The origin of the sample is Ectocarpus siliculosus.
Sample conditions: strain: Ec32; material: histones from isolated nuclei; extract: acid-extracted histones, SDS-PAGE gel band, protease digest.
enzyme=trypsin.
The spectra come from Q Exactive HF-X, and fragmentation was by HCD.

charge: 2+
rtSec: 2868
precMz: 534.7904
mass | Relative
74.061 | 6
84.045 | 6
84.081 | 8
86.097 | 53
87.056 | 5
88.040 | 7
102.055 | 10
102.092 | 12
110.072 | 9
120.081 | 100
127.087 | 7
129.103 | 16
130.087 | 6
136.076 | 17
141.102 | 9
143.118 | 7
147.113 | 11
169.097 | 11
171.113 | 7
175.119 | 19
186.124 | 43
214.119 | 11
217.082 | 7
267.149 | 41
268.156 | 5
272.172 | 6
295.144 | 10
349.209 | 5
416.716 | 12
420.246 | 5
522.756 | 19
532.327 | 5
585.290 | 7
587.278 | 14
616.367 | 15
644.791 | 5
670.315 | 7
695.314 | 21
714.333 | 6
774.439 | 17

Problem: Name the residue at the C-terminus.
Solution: That is lysine (K).

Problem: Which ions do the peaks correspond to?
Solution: 147.113 [y1 +K]; 349.209 [y3 +TT]; 420.246 [y4 +A]; 616.367 [y6 +PV]; 774.439 [y8 +GT]; 295.144 [b2 +FF]; 129.103 [y1-H2O]; 130.087 [y1-NH3]; 267.149 [a2]; 74.061 [Imm-T]; 84.081 [Imm-K-NH3]; 120.081 [Imm-F]

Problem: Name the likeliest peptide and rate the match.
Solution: FFGTPVATTK (99%)